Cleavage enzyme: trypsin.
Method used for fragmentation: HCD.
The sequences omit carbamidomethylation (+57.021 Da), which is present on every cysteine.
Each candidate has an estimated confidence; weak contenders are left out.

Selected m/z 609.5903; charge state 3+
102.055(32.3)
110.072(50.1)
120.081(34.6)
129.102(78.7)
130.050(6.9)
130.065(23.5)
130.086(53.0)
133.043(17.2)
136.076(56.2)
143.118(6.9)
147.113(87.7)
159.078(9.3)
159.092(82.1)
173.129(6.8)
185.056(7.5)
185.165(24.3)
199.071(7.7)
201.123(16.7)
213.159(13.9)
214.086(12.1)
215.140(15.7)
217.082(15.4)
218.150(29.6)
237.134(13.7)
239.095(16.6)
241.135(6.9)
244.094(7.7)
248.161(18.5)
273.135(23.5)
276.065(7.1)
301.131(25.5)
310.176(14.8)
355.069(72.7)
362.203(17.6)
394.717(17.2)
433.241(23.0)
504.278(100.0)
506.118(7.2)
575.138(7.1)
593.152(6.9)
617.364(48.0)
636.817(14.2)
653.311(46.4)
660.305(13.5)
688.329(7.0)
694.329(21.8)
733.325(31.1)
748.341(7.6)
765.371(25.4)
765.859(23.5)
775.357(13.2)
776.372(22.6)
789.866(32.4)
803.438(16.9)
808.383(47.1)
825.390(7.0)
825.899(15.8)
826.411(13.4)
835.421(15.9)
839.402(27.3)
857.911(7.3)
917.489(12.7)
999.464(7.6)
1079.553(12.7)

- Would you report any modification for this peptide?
  Modifications to report: none.

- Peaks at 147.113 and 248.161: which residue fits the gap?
  The difference is 101.048, which corresponds to threonine (T), residue mass 101.048.

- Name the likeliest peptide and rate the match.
  CDDDSETSNWIAANTK (secure)

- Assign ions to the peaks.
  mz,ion
102.055,immonium E
129.102,y1-H2O
130.086,y1-NH3
133.043,a1
147.113,y1
159.092,immonium W
248.161,y2
276.065,b2
362.203,y3
433.241,y4
504.278,y5
506.118,b4
575.138,b5-H2O
593.152,b5
617.364,y6
803.438,y7
917.489,y8